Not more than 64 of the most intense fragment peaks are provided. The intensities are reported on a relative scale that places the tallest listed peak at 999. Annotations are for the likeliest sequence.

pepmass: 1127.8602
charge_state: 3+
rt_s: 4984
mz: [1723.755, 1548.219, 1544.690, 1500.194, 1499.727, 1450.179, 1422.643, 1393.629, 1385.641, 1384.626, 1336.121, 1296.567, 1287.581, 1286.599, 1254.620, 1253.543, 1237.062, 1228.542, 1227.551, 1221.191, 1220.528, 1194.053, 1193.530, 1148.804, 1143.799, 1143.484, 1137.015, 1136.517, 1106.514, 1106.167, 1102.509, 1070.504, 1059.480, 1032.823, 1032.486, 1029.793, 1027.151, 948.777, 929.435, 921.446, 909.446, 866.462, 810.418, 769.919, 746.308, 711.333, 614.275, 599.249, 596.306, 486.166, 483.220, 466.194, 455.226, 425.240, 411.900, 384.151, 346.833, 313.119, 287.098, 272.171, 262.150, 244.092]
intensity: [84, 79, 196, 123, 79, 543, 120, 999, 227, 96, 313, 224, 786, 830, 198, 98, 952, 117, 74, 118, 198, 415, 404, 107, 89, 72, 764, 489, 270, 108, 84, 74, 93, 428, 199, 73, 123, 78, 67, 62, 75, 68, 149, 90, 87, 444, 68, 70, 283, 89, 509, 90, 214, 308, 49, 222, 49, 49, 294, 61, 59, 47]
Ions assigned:
mz,ion
1102.509,y10
1136.517,y21^2
1193.530,y22^2 +N
1237.062,y23^2 +S
1286.599,y24^2 +V
1336.121,y25^2 +V
1393.629,y26^2 +D
1450.179,y27^2 +L
1499.727,y28^2 +V
1548.219,y29^2 +P
1070.504,y30^3 +N
287.098,b2 +(carb)-EN
384.151,b3 +P
483.220,b4 +V
596.306,b5 +L
711.333,b6 +D
1228.542,y23-NH3^2
1384.626,y26-H2O^2
466.194,b4-NH3
455.226,a4
244.092,int(NE)
425.240,int(PVLD)
1137.015,y21^2 iso1
Call: (carb)-ENPVLDVVSNPEQTAGEERGDGNSGFNEHLK
Posterior probability: 90%
Mods: carbamylation on the N-terminus
Elemental formula: C140H217N43O55
Monoisotopic mass: 3380.5505 Da
Precursor mass error: +2.4 ppm
Explained intensity: 60%
Bonds covered: 11 of 30
Protein match: TP53-binding protein 1 (TP53BP1, Q12888)
Measured neutral mass: 3380.559 Da
Residues whose order the peaks leave open: P11-D21, G22-K31

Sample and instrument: The sample comes from Homo sapiens. Recorded for this sample: strain: U2OS; treatment: hydroxyurea; time: 24 h; extract: His10-SUMO-2 conjugate purification (denaturing). Protein cleavage by trypsin. The peptide ions were fragmented by HCD.